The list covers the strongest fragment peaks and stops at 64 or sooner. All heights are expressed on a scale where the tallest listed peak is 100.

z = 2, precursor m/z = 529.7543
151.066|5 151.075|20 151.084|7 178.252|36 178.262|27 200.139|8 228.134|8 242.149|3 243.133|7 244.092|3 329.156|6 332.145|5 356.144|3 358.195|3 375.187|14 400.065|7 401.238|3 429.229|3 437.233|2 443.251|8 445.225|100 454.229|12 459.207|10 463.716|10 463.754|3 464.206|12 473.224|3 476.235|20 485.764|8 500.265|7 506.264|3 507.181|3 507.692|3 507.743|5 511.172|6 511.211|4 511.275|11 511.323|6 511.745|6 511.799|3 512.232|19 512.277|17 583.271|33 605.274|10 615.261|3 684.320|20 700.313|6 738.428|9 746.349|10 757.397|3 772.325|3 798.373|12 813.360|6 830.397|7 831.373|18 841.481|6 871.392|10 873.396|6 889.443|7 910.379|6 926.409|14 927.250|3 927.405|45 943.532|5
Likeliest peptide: NLPEETNEL [firm, 99%]
PTMs: none
Formula: C44H71N11O19
Precursor error: +1.2 ppm
Matched intensity: 32%
Bond coverage: 5 of 8
Organism: Homo sapiens
Order not fixed by the main ion series: N1-L2, P3-E4, N7-E8
Peak identities: y3 +NEL = 375.187, y4 +T = 476.235, y5 +E = 605.274, y7 +PE = 831.373, b2 +NL = 228.134, b4 +PE = 454.229, b5 +E = 583.271, b6 +T = 684.320, b8 +NE = 927.405, y2-H2O = 243.133, y4-NH3 = 459.207, y7-H2O = 813.360, b8-NH3 = 910.379, a2 = 200.139, internal PEE = 356.144

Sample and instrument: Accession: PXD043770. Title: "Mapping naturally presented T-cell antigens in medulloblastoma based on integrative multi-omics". Origin (species): Homo sapiens. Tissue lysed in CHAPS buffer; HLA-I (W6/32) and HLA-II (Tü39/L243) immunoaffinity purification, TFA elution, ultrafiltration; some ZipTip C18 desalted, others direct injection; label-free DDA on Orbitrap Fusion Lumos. Conditions of this sample: material: brain tumor tissue; clinical group: medulloblastoma; extract: HLA class I immunoprecipitation (W6/32). No digest: the peptides were measured without adding a protease. Fragmentation by CID; spectra measured on Orbitrap Fusion Lumos.